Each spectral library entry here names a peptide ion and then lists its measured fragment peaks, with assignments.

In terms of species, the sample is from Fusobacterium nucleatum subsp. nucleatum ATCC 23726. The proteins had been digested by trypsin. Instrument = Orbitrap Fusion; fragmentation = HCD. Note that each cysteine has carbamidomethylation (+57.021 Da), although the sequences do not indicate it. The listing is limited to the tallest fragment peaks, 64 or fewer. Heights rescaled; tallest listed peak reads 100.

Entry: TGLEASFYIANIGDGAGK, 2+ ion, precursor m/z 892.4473
147.114	8	y1
159.078	17	b2
171.116	16	int(GL)
173.129	9	?
173.443	100	?
175.121	21	?
201.088	8	int(EA)
201.126	12	?
204.138	23	y2
212.105	7	?
214.087	9	?
215.143	8	int(LE-CO)
227.142	10	?
243.136	15	int(LE)
272.165	36	b3
275.177	8	y3
288.134	8	?
290.152	31	?
295.114	9	?
299.179	9	?
300.159	14	int(GLE)
314.166	10	?
332.198	49	y4
356.187	11	?
371.195	10	int(GLEA)
373.218	8	?
375.173	9	?
383.202	9	b4-H2O
401.210	22	b4
447.234	21	y5
454.231	10	b5-H2O
470.224	8	?
472.246	10	b5
488.265	9	?
504.252	81	y6
559.284	8	b6
564.275	11	?
582.287	10	?
588.320	12	?
617.326	44	y7
679.350	8	?
688.332	8	b7-H2O
701.385	10	?
714.347	10	y8-NH3
731.378	40	y8
737.304	25	?
785.372	9	?
802.417	73	y9
831.421	18	?
838.446	16	?
915.501	41	y10
939.524	13	?
940.507	9	?
942.430	9	?
1052.583	10	?
1078.568	42	y11
1129.580	11	?
1187.542	8	?
1225.625	19	y12
1295.666	9	y13-NH3
1312.680	25	y13
1313.700	17	?
1383.701	15	y14
1384.687	10	?
How sure: confident, 99%

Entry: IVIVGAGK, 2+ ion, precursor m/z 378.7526
84.081	4	imm. K-NH3
86.096	80	imm. L/I
86.107	2	?
86.115	1	?
101.107	1	imm. K
112.112	2	?
120.081	4	?
129.066	1	int(GA)
129.102	17	y1-H2O
130.086	5	y1-NH3
132.081	2	?
136.076	2	?
147.113	12	y1
157.098	4	int(VG)
169.097	1	?
173.426	4	?
173.462	4	?
175.120	3	?
185.165	100	a2
185.225	1	?
186.087	2	int(GAG)
186.124	13	y2-H2O
187.110	2	y2-NH3
204.135	44	y2
213.160	39	b2
213.207	1	?
228.135	4	int(VGA)
239.176	2	?
240.133	1	?
257.162	4	y3-H2O
261.157	1	?
270.182	18	int(IVG)
275.173	20	y3
285.156	4	int(VGAG)
296.179	2	?
297.157	7	?
299.175	2	?
303.165	1	?
313.225	4	?
314.182	1	y4-H2O
325.645	1	?
326.140	1	?
327.203	1	?
332.194	67	y4
341.220	3	int(IVGA)
369.249	1	int(VIVG)
370.245	3	parent-NH3 2+
398.242	1	?
413.251	3	?
431.263	36	y5
481.176	2	?
507.186	1	?
509.318	1	?
511.180	1	?
544.347	26	y6
544.538	1	?
546.330	2	?
643.414	6	y7
How sure: confident, 99%